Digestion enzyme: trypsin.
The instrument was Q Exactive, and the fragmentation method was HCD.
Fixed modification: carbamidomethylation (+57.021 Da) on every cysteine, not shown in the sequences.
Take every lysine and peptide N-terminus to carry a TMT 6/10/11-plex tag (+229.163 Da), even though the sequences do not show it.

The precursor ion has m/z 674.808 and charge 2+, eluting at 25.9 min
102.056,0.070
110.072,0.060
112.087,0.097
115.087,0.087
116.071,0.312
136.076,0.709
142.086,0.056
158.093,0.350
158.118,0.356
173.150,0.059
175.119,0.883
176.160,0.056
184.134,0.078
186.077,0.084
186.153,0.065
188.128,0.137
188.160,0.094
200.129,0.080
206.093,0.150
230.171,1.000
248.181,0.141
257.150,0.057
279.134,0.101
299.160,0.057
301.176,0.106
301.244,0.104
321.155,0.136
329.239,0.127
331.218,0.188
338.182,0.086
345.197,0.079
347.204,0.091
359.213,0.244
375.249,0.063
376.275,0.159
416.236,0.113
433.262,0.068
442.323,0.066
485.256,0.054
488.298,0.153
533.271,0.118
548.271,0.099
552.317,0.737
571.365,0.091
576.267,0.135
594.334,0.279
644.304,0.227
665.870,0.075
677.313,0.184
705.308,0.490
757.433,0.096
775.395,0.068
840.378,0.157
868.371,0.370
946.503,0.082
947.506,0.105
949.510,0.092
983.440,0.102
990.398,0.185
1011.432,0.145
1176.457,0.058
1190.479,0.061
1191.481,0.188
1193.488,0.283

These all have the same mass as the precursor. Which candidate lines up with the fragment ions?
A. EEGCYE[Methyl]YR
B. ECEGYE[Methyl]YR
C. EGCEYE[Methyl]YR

C
Tally of matched b and y ions: 8 for A, 8 for B and 10 for C.

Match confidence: fairly high, 90%
Peak identities: 102.056 -> imm(E) | 112.087 -> imm(R-NH3) | 136.076 -> imm(Y) | 158.093 -> y1-NH3 | 175.119 -> y1 | 230.171 -> whole tag | 321.155 -> y2-NH3 | 331.218 -> a1 | 338.182 -> y2 | 359.213 -> b1 | 416.236 -> b2 | 548.271 -> a3 | 576.267 -> b3 | 644.304 -> y4 | 677.313 -> a4 | 705.308 -> b4 | 840.378 -> a5 | 868.371 -> b5 | 983.440 -> a6 | 990.398 -> y7 | 1011.432 -> b6